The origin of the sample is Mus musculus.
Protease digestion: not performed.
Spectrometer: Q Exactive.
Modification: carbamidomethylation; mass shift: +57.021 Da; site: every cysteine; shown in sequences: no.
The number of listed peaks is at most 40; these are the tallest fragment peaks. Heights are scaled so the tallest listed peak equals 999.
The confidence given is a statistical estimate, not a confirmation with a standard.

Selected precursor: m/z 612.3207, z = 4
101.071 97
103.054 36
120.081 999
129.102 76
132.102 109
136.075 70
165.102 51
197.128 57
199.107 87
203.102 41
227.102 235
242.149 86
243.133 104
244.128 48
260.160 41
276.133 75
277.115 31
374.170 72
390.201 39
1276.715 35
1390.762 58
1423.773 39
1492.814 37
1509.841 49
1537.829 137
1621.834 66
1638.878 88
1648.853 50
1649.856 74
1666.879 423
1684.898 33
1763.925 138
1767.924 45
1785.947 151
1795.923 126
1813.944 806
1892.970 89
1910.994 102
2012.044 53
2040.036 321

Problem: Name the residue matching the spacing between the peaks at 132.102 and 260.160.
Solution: A difference of 128.058 is observed; it matches glutamine (Q), residue mass 128.059.

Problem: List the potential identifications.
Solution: SGVYKKLTGKDVNFEFPEFQL, 99%

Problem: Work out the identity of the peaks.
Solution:
120.081: immonium F
1813.944: b16
1666.879: b15
2040.036: b18
227.102: int(PE)
1785.947: a16
1537.829: b14
1795.923: b16-H2O
132.102: y1
243.133: y2-NH3
1910.994: b17
101.071: immonium Q
1892.970: b17-H2O
1638.878: a15
199.107: int(PE-CO)
242.149: y2-H2O
276.133: int(FQ)
1649.856: b15-NH3
374.170: int(EFP)
136.075: immonium Y
1390.762: b13
2012.044: a18
1648.853: b15-H2O
1509.841: a14
244.128: b3
260.160: y2
390.201: y3-NH3
1276.715: b12
277.115: int(FE)